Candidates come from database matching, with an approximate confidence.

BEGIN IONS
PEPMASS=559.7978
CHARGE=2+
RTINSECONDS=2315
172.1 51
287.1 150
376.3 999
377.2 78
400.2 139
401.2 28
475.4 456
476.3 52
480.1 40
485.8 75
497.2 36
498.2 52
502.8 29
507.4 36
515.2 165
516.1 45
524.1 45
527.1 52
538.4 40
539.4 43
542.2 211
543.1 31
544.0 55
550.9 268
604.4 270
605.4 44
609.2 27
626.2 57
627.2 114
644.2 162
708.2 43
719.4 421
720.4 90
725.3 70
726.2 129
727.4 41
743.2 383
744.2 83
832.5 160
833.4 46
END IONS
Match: NGDLDEVK(tmt)
Match probability: 99%
Molecular formula: C44[13C]4H80N11[15N]O18
Share of listed intensity explained: 87%
Bond coverage: 7 of 7
Source protein: Myotrophin (MTPN, P58546)
Organism: Homo sapiens
Residues whose order the peaks leave open: none
Annotation: 172.1: b2; 287.1: b3; 376.3: y1; 377.2: y1 isotope; 400.2: b4; 401.2: b4 isotope; 475.4: y2; 476.3: y2 isotope; 497.2: b5-H2O; 498.2: b5-NH3; 502.8: y7^2+; 515.2: b5; 516.1: b5 isotope; 550.9: prec-H2O^2+; 604.4: y3; 605.4: y3 isotope; 626.2: b6-H2O; 627.2: b6-NH3; 644.2: b6; 719.4: y4; 720.4: y4 isotope; 725.3: b7-H2O; 726.2: b7-NH3; 727.4: b7-NH3 isotope; 743.2: b7; 744.2: b7 isotope; 832.5: y5; 833.4: y5 isotope

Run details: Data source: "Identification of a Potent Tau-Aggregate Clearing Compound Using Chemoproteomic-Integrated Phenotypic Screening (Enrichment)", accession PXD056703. The analysed material came from Homo sapiens. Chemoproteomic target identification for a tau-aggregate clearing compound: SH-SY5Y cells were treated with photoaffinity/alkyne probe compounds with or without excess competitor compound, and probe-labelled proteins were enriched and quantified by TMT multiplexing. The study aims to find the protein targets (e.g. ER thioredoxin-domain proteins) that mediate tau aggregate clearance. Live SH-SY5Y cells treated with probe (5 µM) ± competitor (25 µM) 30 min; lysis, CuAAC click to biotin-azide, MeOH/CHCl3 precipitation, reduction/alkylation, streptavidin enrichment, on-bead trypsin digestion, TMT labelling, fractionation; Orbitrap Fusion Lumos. Peptides were produced with trypsin as the protease. The instrument in this experiment was Orbitrap Fusion Lumos; ions were fragmented by CID. Fragment tolerance: 0.5 m/z.